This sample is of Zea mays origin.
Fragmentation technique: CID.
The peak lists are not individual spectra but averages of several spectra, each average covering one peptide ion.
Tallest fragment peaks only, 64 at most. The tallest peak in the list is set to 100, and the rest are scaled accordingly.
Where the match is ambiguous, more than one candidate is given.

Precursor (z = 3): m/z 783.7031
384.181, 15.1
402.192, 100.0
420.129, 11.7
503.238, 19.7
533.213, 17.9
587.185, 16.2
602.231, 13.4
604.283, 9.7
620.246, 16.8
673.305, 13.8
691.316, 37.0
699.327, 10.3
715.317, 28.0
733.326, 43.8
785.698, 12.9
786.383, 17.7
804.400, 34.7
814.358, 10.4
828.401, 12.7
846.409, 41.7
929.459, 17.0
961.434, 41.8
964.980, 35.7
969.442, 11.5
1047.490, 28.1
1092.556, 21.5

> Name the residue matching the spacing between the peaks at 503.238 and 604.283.
Subtraction gives 101.045, which matches the residue mass of threonine (T) (101.048).

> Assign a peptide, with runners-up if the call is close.
1. VC(cam)C(cam)LSIIDPGDSDIISTTPGTQ, 0.99

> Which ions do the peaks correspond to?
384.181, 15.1 y4-H2O
402.192, 100.0 y4
420.129, 11.7 b3
503.238, 19.7 y5
533.213, 17.9 b4
587.185, 16.2 ?
602.231, 13.4 b5-H2O
604.283, 9.7 y6
620.246, 16.8 b5
673.305, 13.8 y7-H2O
691.316, 37.0 y7
699.327, 10.3 ?
715.317, 28.0 b6-H2O
733.326, 43.8 b6
785.698, 12.9 ?
786.383, 17.7 y8-H2O
804.400, 34.7 y8
814.358, 10.4 ?
828.401, 12.7 b7-H2O
846.409, 41.7 b7
929.459, 17.0 ?
961.434, 41.8 b8
964.980, 35.7 ?
969.442, 11.5 ?
1047.490, 28.1 ?
1092.556, 21.5 ?

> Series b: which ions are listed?
b3, b4, b5, b6, b7 and b8.

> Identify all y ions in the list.
y4, y5, y6, y7 and y8.